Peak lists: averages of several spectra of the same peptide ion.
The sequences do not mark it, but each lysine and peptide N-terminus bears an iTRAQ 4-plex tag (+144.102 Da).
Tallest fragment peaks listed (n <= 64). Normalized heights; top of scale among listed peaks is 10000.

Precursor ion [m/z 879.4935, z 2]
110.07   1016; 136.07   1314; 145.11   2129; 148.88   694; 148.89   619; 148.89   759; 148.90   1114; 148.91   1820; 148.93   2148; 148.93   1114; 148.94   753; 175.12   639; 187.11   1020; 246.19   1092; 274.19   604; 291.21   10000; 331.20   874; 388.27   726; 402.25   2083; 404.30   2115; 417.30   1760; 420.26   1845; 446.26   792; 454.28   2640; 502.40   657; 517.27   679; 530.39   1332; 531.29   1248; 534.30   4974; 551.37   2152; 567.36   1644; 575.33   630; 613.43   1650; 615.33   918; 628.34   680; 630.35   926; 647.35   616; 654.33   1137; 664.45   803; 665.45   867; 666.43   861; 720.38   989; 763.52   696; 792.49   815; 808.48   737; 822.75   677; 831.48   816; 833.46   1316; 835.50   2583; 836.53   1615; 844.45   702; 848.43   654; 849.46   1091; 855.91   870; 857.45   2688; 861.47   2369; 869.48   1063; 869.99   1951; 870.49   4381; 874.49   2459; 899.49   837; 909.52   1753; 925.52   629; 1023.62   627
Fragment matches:
  291.21 y1
  420.26 y2
  534.30 y3
  849.46 y5
  417.30 b1
  530.39 b2
  909.52 b5
  274.19 y1-NH3
  402.25 y2-H2O
  517.27 y3-NH3
  613.43 b3-H2O
  446.26 b5-H2O²⁺
  502.40 a2
  870.49 parent-H2O²⁺
  136.07 immonium Y
  145.11 tag ion
Sequence: KITYDLW[Oxidation]NEK
Assignment confidence: 99%
Chemical formula: C73[13C]9H128N17[15N]3O22; Protein: Endoplasmic reticulum-resident calcium binding protein (ERC, Q8IIR7); Protein positions: 263-272; Organism: Plasmodium falciparum; Order not shown by the fragments: T3-D5, L6-W7

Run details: Source organism: Plasmodium falciparum. MS2 fragmentation method: HCD.